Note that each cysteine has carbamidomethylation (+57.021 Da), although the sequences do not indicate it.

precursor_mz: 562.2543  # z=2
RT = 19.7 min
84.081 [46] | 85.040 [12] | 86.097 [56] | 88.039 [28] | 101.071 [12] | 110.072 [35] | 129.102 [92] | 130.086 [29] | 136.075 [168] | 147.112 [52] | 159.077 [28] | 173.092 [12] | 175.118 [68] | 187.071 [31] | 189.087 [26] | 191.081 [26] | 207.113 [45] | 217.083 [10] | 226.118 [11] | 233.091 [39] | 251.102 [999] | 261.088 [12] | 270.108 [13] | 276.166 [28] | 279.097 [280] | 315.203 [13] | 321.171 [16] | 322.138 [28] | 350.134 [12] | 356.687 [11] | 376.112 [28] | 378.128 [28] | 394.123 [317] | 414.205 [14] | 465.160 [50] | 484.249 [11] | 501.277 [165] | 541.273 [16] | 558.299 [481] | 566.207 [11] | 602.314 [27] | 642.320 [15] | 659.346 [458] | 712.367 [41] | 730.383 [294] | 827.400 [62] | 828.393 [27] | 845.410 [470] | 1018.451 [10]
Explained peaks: 251.10 (a2), 558.30 (y5), 845.41 (y8), 659.35 (y6), 394.12 (b3), 730.38 (y7), 279.10 (b2), 136.08 (imm Y), 501.28 (y4), 175.12 (y1), 827.40 (y8-H2O), 465.16 (b4), 712.37 (y7-H2O), 187.07 (DA internal), 159.08 (TG internal), 376.11 (b3-H2O), 88.04 (a1), 276.17 (y2), 541.27 (y5-NH3), 321.17 (y6-H2O(2+)), 642.32 (y6-NH3), 414.21 (y8-H2O(2+)), 350.13 (YDA internal), 173.09 (AT internal), 101.07 (imm Q), 261.09 (b2-H2O), 566.21 (b5), 356.69 (y7-H2O(2+)), 226.12 (PQ internal), 484.25 (y4-NH3)
Assignment: DYDATGPQTR (prob. 99%)
Modifications: none | Elemental formula: C46H70N14O19 | Precursor mass error: -0.1 ppm | Bonds covered: 7 of 9 | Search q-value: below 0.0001 | From protein: RuvB-like helicase (100122898, A0A7M7H228) | Location: 218-227 | Residues the ladder does not order: D1-Y2, P7-Q8

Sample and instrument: The sample was taken from Nasonia vitripennis. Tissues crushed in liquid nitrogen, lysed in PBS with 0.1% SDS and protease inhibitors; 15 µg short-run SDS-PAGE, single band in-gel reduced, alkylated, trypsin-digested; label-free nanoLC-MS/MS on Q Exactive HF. The sample was digested using trypsin. MS used: Q Exactive HF.